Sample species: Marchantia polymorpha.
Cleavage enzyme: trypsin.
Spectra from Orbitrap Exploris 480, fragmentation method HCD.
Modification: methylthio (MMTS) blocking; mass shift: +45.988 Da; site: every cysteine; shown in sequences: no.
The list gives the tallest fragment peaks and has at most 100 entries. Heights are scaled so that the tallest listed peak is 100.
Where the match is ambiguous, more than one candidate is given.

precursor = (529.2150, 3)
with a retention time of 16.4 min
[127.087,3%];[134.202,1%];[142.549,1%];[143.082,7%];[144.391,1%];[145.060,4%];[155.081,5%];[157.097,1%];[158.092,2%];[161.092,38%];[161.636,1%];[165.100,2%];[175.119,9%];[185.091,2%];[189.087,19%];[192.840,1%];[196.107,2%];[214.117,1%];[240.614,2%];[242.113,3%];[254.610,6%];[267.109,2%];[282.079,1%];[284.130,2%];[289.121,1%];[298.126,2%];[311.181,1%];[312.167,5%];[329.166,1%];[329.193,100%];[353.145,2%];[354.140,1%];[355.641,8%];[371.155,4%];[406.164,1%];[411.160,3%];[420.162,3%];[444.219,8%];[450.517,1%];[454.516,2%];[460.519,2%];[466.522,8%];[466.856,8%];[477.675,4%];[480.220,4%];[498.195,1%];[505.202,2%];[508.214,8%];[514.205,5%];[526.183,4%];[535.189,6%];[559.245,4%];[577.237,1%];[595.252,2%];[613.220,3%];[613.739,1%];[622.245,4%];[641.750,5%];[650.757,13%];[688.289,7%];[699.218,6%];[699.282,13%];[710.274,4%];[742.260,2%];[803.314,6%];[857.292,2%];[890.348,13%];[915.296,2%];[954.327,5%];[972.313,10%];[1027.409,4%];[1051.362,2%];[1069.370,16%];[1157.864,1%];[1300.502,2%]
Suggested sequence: TSPGSEHSDEDDPGR, 0.99
Elemental formula: C61H92N20O30; Theoretical neutral mass: 1584.6288 Da; Matched intensity: 69%
Assignments:
127.09: int(PG-CO)
145.06: int(GS)
155.08: int(PG)
157.10: int(SP-CO)
158.09: y1-NH3
161.09: a2
165.10: y3++
175.12: y1
185.09: int(SP)
189.09: b2
242.11: int(SPG)
267.11: int(EH)
311.18: y3-H2O
312.17: y3-NH3
329.19: y3
354.14: int(SEH)
371.16: int(PGSE)
411.16: int(GSEH)
444.22: y4
466.52: y13+++
466.86: y13+++ isotope
508.21: int(PGSEH)
514.21: b10++
622.25: y11++
641.75: y12-H2O++
650.76: y12++
688.29: y6
699.28: y13++
803.31: y7
890.35: y8
1300.50: y12